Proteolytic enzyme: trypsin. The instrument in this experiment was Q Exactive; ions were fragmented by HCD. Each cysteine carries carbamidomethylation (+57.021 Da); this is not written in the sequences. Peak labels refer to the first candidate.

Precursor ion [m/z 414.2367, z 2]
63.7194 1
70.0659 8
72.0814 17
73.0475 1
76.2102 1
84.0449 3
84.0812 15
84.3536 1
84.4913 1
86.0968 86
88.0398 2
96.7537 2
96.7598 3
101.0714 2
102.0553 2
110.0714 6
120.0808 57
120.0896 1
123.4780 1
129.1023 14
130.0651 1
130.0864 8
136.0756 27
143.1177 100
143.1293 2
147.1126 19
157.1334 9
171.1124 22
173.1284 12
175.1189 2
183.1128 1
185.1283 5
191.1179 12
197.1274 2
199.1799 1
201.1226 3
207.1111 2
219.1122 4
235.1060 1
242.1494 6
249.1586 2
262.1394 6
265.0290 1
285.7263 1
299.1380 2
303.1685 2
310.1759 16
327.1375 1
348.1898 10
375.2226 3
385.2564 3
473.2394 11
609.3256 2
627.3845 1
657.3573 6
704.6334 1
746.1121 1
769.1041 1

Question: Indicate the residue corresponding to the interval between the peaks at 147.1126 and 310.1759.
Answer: The residue mass of tyrosine (Y) is 163.0633, which matches the gap of 163.0633.

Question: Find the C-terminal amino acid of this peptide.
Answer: Lysine, written K.

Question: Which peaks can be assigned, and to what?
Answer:
  147.1126 y1+
  310.1759 y2+
  473.2394 y3+
  657.3573 y5+
  171.1124 b2+
  242.1494 b3+
  129.1023 y1-H2O+
  130.0864 y1-NH3+
  143.1177 a2+
  157.1334 internal LA-CO
  185.1283 internal LA
  348.1898 internal ALY
  84.0812 Imm-K-NH3
  86.0968 Imm-L/I
  136.0756 Imm-Y

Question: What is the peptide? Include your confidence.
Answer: GLALYYK
ID confidence: probable

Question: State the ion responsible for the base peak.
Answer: Identity of m/z 143.1177: a2+ - the first 2 residues (GL), charge 1+, minus CO.

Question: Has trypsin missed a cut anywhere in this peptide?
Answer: No, none.

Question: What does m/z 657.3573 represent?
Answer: m/z 657.3573: y5+, the last 5 residues (ALYYK), charge 1+.